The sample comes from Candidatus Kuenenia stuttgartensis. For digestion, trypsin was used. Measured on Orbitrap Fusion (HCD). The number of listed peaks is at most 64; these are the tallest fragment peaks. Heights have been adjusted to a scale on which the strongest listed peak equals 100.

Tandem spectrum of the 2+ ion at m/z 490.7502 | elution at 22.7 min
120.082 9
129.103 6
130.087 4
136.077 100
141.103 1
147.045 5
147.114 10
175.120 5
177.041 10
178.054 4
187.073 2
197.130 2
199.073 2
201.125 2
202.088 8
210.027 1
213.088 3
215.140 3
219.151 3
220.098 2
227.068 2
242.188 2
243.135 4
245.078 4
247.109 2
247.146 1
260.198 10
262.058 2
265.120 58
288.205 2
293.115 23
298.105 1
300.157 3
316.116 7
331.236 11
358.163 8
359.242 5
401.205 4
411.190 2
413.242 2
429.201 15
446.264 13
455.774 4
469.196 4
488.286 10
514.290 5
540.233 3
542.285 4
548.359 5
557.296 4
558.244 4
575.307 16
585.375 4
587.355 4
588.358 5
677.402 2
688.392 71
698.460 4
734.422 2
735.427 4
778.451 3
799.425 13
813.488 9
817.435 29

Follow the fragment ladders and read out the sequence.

A precursor at m/z 490.7502 with charge 2+ means a neutral mass of 979.486 Da.

From a start of water plus a proton (19.018), the y ions read from the C-terminal end:
y1 147.114: +128.096 = K
y2 260.198: +113.084 = L/I
y3 331.236: +71.038 = A
y4 446.264: +115.028 = D
y5 575.307: +129.043 = E
y6 688.392: +113.085 = L/I
y7 817.435: +129.043 = E
From the last y ion up to MH+: 163.06 = Y

Answer: the peptide is YELEDALK, with calculated mass 979.486 Da. Note that the steps do not separate L from I.

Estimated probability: 0.99
What each peak is:
129.103 → y1-18
130.087 → y1-17
136.077 → imm. Y
147.114 → y1
187.073 → int(DA)
215.140 → int(EL-28)
227.068 → int(ED-18)
242.188 → y2-18
243.135 → int(EL)
245.078 → int(ED)
260.198 → y2
265.120 → a2
293.115 → b2
298.105 → int(EDA-18)
300.157 → int(DAL)
316.116 → int(EDA)
331.236 → y3
358.163 → int(LED)
429.201 → int(LEDA)
446.264 → y4
557.296 → y5-18
575.307 → y5
688.392 → y6
799.425 → y7-18
817.435 → y7